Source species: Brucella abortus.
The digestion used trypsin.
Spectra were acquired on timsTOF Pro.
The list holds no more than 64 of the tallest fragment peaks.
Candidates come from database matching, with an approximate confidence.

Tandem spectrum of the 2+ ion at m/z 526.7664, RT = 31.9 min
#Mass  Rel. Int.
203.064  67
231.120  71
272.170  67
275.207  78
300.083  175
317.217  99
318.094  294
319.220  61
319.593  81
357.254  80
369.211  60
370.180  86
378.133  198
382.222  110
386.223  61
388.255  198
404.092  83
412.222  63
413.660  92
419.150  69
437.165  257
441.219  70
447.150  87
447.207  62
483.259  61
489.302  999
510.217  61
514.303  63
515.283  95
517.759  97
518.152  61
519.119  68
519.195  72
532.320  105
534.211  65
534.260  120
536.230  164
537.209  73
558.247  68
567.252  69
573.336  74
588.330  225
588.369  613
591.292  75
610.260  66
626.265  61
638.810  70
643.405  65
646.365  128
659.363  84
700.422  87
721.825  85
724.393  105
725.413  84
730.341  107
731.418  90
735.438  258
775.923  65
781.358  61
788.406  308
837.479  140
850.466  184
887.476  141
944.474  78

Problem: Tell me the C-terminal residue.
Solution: Lysine, symbol K.

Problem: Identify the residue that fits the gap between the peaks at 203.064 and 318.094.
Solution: A difference of 115.030 is observed; it matches aspartate (D), residue mass 115.027.

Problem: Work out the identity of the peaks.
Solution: b_2 at 203.064, b_3-H2O at 300.083, y_3 at 317.217, b_3 at 318.094, y_4 at 388.255, b_4-H2O at 447.150, y_5 at 489.302, precursor-H2O++ at 517.759, y_6 at 588.369, y_7 at 735.438, y_8 at 850.466

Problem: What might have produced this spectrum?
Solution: SN[+0.9840]DFVTALGK
Estimated confidence: 95%

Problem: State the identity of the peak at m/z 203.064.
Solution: The identity of the m/z 203.064 peak is b_2: the first 2 residues (SN), charge 1+.